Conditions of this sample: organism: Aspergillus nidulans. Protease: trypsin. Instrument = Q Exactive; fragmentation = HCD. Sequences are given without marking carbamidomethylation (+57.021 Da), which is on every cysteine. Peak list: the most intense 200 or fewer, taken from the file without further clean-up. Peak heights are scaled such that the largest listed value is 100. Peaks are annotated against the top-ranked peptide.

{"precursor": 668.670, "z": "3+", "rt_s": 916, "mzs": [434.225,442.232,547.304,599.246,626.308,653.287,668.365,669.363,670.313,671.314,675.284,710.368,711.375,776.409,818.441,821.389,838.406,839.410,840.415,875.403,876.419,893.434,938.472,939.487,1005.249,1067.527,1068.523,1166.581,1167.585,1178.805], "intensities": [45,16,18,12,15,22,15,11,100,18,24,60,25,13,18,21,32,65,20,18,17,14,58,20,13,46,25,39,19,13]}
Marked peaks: y_4 (434.225), b_4 (442.232), y_5 (547.304), b_7-NH3 (653.287), b_7 (670.313), b_7 isotope (671.314), y_6 (710.368), y_6 isotope (711.375), b_9-NH3 (821.389), b_9 (838.406), y_7 (839.410), y_7 isotope (840.415), y_8 (938.472), y_9 (1067.527), y_9 isotope (1068.523), y_10 (1166.581), y_10 isotope (1167.585)
Assignment: VVDQGGNPAVEVEYLGETK, 0.99
Mods: none; Monoisotopic mass: 2002.9848 Da; Observed mass: 2002.988 Da; Order taken from the database: V1-Q4, G5-N7, P8-A9, G16-K19